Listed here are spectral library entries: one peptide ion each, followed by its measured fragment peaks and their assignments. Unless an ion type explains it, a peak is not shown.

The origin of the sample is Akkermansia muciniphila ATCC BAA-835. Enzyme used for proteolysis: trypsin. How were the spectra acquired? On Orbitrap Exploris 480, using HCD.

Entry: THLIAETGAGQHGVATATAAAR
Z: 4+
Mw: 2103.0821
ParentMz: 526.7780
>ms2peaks
102.055 | 24 imm(E),
110.071 | 51 imm(H),
173.092 | 20 int(AT),
175.119 | 38 y1,
195.089 | 24 int(HG),
239.114 | 85 b2,
317.193 | 72 y3,
352.198 | 70 b3,
388.230 | 100 y4,
465.283 | 39 b4,
489.278 | 89 y5,
536.320 | 37 b5,
560.317 | 33 y6,
637.313 | 18 b13^2,
660.841 | 24 y15-H2O^2,
665.360 | 42 b6,
669.846 | 44 y15^2,
686.854 | 27 b14^2,
711.370 | 18 y16-H2O^2,
720.374 | 25 y16^2,
722.370 | 32 b15^2,
732.397 | 18 y8,
763.890 | 32 b16-H2O^2,
888.493 | 23 y10
Match confidence: 99%

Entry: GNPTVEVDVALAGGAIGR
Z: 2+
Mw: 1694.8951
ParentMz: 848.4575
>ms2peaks
175.119 | 12 y1,
181.096 | 10 int(PT-H2O),
199.108 | 14 int(PT),
232.141 | 10 y2,
313.187 | 11 int(ALAG),
352.161 | 25 b4-H2O,
427.219 | 23 int(PTVE),
451.231 | 25 b5-H2O,
452.213 | 10 b5-NH3,
526.287 | 12 int(PTVEV),
530.306 | 31 y6,
598.286 | 9 b6,
601.341 | 40 y7,
714.426 | 35 y8,
762.927 | 19 y16^2,
785.465 | 60 y9,
884.536 | 35 y10,
999.558 | 85 y11,
1098.628 | 55 y12,
1227.668 | 100 y13,
1326.744 | 33 y14,
1427.789 | 12 y15
Match confidence: 99%

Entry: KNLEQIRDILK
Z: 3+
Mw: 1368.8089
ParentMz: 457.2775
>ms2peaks
129.102 | 100 y1-H2O,
130.086 | 42 y1-NH3,
147.113 | 56 y1,
200.139 | 17 int(NL-CO),
226.119 | 9 b2-NH3,
228.135 | 8 int(NL),
260.197 | 12 y2,
373.280 | 12 y3,
451.601 | 77 p-NH3^3,
490.761 | 36 b8-NH3^2,
499.275 | 62 b8^2,
507.798 | 14 y8^2,
547.303 | 20 b9-NH3^2,
555.817 | 37 b9^2,
564.341 | 40 y9^2,
603.845 | 11 b10-NH3^2,
612.357 | 20 b10^2,
612.852 | 27 y10-NH3^2,
621.364 | 99 y10^2,
885.555 | 11 y7,
997.564 | 7 y8-NH3,
1014.593 | 17 y8
Match confidence: 99%